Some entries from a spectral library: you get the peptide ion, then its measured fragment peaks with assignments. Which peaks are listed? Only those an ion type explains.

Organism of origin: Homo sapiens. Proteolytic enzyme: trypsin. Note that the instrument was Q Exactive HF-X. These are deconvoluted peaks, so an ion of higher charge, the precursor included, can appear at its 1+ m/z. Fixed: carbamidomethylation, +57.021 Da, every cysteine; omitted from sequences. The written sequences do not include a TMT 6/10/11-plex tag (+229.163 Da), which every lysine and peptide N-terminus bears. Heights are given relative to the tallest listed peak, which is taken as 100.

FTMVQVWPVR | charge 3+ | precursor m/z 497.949
(101.071, 21) [imm Q]
(104.053, 13) [imm M]
(112.087, 2) [imm R-NH3]
(120.081, 7) [imm F]
(158.093, 5) [y1-NH3+]
(159.092, 48) [imm W]
(169.134, 15) [internal PV-CO]
(175.119, 49) [y1+]
(186.124, 3) [y3++]
(197.129, 12) [internal PV]
(200.140, 5) [internal VQ-CO]
(228.135, 7) [internal VQ]
(230.171, 25) [whole tag]
(257.160, 11) [y2-NH3+]
(274.188, 5) [y2+]
(286.156, 4) [internal VW]
(349.245, 8) [a1+]
(353.230, 3) [y3-H2O+]
(354.214, 32) [y3-NH3+]
(371.241, 70) [y3+]
(377.240, 27) [b1+]
(383.208, 3) [internal VWP]
(450.292, 11) [a2+]
(460.277, 10) [b2-H2O+]
(478.288, 82) [b2+]
(540.294, 15) [y4-NH3+]
(557.321, 52) [y4+]
(581.333, 22) [a3+]
(591.318, 9) [b3-H2O+]
(609.328, 100) [b3+]
(656.389, 35) [y5+]
(680.402, 11) [a4+]
(708.397, 36) [b4+]
(767.423, 14) [y6-NH3+]
(784.449, 14) [y6+]
(808.461, 6) [a5+]
(836.456, 23) [b5+]
(883.518, 2) [y7+]
(935.525, 3) [b6+]
Chance of being right: 0.99

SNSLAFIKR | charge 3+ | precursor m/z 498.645
(112.087, 5) [imm R-NH3]
(120.081, 28) [imm F]
(158.093, 3) [y1-NH3+]
(175.119, 33) [y1+]
(230.171, 53) [whole tag]
(317.203, 5) [b1+]
(396.769, 3) [y4++]
(431.246, 13) [b2+]
(432.290, 4) [y5++]
(490.283, 9) [a3+]
(500.268, 4) [b3-H2O+]
(515.352, 13) [y2-NH3+]
(518.279, 36) [b3+]
(603.368, 6) [a4+]
(628.435, 7) [y3-NH3+]
(631.363, 20) [b4+]
(645.462, 2) [y3+]
(674.402, 4) [a5+]
(689.456, 2) [internal AFIK]
(702.400, 28) [b5+]
(775.504, 7) [y4-NH3+]
(792.533, 4) [y4+]
(821.475, 3) [a6+]
(846.542, 6) [y5-NH3+]
(849.469, 12) [b6+]
(863.569, 7) [y5+]
(962.552, 4) [b7+]
(976.654, 4) [y6+]
(1063.685, 5) [y7+]
(1177.728, 7) [y8+]
(1493.923, 100) [precursor+]
Chance of being right: 0.99

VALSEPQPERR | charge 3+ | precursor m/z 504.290
(102.055, 6) [imm E]
(112.087, 3) [imm R-NH3]
(166.114, 17) [y2++]
(175.119, 14) [y1+]
(198.124, 3) [internal PQ-CO]
(226.119, 10) [internal PQ]
(230.171, 5) [whole tag]
(301.244, 3) [a1+]
(314.194, 1) [y2-NH3+]
(329.239, 6) [b1+]
(331.221, 4) [y2+]
(343.191, 1) [y5++]
(400.276, 10) [b2+]
(513.361, 12) [b3+]
(540.290, 15) [y4-NH3+]
(557.317, 20) [y4+]
(582.382, 7) [b4-H2O+]
(600.393, 15) [b4+]
(608.316, 2) [internal PQPER]
(668.349, 3) [y5-NH3+]
(701.441, 7) [a5+]
(711.426, 5) [b5-H2O+]
(729.436, 28) [b5+]
(765.402, 12) [y6-NH3+]
(782.428, 51) [y6+]
(893.460, 1) [y7-H2O+]
(954.548, 1) [b7+]
(981.475, 1) [y8-NH3+]
(1180.644, 2) [b9+]
(1182.625, 6) [y10+]
(1336.746, 3) [b10+]
(1510.857, 100) [precursor+]
Chance of being right: 0.99